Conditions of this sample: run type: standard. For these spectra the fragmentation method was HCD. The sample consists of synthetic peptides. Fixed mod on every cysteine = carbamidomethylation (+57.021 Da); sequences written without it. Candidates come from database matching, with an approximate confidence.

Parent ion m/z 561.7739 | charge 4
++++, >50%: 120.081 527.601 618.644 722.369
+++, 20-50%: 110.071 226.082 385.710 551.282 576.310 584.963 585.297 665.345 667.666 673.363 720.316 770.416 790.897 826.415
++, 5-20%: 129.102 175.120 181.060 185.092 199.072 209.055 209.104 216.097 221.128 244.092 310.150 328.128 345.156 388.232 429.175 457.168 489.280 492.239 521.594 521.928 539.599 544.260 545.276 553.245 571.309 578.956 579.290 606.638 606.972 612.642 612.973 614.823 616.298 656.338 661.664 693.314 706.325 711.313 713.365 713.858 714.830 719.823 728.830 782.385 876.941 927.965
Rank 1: ENFTTAHNTSGRSAPPSTNVR
Confidence in the match: 99%
Lower-ranked matches: n/a
Mods: none
Elemental formula: C92H146N32O34
Monoisotopic mass: 2243.0679 Da
Precursor mass error: -0.6 ppm
Explained intensity: 73%
Precursor neutral mass: 2243.066 Da
Stretches of unproven order: E1-N2, G11-A14, N19-V20
Matched peaks: 110.071 is immonium H; 120.081 is immonium F; 175.120 is y(1)+; 185.092 is int(PS); 209.104 is int(AH); 216.097 is a(2)+; 226.082 is b(2)-H2O+; 244.092 is b(2)+; 310.150 is int(TAH); 385.710 is y(7)++; 388.232 is y(3)+; 489.280 is y(4)+; 527.601 is y(15)+++; 551.282 is y(16)+++; 571.309 is y(11)++; 576.310 is y(5)+; 584.963 is y(17)+++; 585.297 is y(17)+++ iso1; 614.823 is y(12)++; 618.644 is y(18)+++; 656.338 is y(6)-NH3+; 665.345 is y(13)++; 667.666 is y(19)+++; 673.363 is y(6)+; 693.314 is b(13)-H2O++; 713.365 is y(14)-H2O++; 713.858 is y(14)-NH3++; 722.369 is y(14)++; 728.830 is b(14)-H2O++; 770.416 is y(7)+; 782.385 is y(15)-NH3++; 790.897 is y(15)++; 826.415 is y(16)++; 876.941 is y(17)++